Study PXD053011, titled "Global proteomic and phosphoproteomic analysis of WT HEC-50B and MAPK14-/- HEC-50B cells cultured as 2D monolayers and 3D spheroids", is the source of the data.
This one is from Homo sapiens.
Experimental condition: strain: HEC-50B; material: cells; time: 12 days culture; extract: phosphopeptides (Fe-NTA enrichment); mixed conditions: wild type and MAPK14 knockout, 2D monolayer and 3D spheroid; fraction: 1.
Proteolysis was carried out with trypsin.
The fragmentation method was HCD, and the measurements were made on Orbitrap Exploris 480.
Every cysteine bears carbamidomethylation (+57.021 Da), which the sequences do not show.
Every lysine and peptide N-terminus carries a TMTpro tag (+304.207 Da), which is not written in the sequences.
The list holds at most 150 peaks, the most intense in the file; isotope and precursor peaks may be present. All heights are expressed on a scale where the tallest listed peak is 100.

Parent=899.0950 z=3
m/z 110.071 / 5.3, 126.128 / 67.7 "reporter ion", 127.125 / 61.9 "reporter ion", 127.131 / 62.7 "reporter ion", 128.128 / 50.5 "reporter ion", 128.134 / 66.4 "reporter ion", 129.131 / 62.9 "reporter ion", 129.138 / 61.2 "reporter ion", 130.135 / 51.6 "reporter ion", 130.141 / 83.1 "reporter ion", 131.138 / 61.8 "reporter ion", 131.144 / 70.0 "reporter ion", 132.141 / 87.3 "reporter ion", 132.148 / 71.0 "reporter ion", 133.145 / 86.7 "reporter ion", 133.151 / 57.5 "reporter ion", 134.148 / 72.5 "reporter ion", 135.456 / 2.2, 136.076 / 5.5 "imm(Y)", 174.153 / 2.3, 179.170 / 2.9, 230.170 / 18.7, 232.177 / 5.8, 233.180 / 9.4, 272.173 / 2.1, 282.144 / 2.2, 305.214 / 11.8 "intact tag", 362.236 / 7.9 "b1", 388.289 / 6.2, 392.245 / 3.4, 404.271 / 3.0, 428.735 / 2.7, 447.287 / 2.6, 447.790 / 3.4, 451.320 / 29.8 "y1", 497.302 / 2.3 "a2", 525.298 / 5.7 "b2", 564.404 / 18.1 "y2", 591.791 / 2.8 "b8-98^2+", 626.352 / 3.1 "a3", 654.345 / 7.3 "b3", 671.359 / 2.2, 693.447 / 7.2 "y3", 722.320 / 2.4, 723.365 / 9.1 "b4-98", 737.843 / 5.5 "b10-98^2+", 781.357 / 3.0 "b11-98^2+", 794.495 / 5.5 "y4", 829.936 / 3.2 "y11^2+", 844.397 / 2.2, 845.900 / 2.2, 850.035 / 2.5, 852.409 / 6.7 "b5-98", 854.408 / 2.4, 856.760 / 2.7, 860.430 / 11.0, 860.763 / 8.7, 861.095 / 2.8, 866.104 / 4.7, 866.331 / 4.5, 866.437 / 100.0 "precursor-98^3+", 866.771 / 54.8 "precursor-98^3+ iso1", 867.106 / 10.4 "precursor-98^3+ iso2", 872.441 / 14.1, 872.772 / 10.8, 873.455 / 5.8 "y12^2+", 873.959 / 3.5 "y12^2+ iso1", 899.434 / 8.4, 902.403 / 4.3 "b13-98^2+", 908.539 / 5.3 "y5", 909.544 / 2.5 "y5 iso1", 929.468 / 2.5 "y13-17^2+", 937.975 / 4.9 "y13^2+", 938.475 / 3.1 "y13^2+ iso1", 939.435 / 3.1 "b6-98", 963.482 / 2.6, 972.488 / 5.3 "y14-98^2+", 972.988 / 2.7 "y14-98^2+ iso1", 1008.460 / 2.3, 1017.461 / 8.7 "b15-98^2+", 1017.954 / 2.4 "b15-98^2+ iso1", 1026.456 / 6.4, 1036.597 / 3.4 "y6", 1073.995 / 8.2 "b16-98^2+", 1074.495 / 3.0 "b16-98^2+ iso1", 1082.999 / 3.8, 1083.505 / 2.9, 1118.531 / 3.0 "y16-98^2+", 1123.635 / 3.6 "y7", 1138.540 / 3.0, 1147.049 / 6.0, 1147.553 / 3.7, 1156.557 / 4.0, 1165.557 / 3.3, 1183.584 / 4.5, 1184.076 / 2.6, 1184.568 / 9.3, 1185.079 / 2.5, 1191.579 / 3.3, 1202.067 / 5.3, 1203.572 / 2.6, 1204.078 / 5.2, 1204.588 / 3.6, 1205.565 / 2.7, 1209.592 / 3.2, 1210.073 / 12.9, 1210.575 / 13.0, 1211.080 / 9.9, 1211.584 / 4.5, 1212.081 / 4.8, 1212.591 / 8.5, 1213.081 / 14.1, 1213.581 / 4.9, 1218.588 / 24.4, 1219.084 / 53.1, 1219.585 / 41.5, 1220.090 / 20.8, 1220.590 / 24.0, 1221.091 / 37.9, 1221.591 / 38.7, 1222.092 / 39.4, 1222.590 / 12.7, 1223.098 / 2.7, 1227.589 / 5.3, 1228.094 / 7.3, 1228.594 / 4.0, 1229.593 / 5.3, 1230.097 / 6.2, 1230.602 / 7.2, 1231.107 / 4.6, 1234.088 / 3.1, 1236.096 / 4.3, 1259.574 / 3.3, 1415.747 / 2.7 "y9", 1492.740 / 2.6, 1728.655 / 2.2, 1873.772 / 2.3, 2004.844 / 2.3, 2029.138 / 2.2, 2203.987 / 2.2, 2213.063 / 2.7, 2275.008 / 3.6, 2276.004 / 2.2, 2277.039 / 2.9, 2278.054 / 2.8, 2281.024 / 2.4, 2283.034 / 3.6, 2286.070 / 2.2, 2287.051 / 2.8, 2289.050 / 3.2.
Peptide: GYES[+79.9663]ESSRYESQNTELK, 0.99
Modified residues: phosphorylation on S4 | Precursor mass error: -1.5 ppm | Bond coverage: 14 of 16 | Taxon: Homo sapiens | Peptide ends: one end was not made by the enzyme | Order not fixed by the main ion series: S7-R8, Y9-E10